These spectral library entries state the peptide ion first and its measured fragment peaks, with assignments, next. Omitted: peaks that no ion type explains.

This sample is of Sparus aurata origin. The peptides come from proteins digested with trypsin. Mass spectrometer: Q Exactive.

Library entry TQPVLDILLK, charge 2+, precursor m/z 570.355
84.045 134 imm(Q-NH3)
84.081 140 imm(K-NH3)
86.097 999 imm(L/I)
101.071 74 imm(Q)
129.102 157 y1-H2O
130.086 89 y1-NH3
147.112 150 y1
169.133 168 internal-PV-CO
197.128 137 internal-PV
201.123 160 internal-LD-CO
202.118 69 a2
212.102 55 b2-H2O
229.118 131 internal-LD
230.113 390 b2
260.196 59 y2
310.211 61 internal-PVL
342.201 88 internal-LDI
373.280 49 y3
425.238 248 internal-PVLD
455.285 50 internal-LDIL
455.801 115 y8 2+
486.363 61 y4
538.322 170 internal-PVLDI
601.390 45 y5
651.405 155 internal-PVLDIL
714.473 134 y6
813.540 57 y7
910.594 391 y8
Match confidence: very high, 99%

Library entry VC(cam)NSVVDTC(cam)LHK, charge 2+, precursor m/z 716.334
110.071 351 imm(H)
129.102 615 y1-H2O
130.086 204 y1-NH3
133.042 212 imm(C(cam))
147.112 376 y1
232.110 319 a2
260.105 886 b2
266.160 188 y2-H2O
284.170 422 y2
344.101 208 internal-C(cam)NS-H2O
362.111 210 internal-C(cam)NS
443.168 392 b4-H2O
461.179 185 b4
658.334 311 y5
773.357 487 y6
872.425 999 y7
971.493 326 y8
1058.522 378 y9
1172.566 474 y10
Match confidence: high, 90%

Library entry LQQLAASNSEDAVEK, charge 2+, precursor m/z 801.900
129.102 582 y1-H2O
130.086 216 y1-NH3
147.112 377 y1
225.122 245 b2-NH3
242.149 999 b2
258.144 229 y2-H2O
276.154 210 y2
313.185 180 internal-QLA
353.180 178 b3-NH3
370.206 711 b3
891.406 195 y8
978.431 506 y9
1049.469 572 y10
1120.503 688 y11
1233.595 217 y12
1344.624 223 y13-NH3
1361.656 234 y13
Match confidence: very high, 99%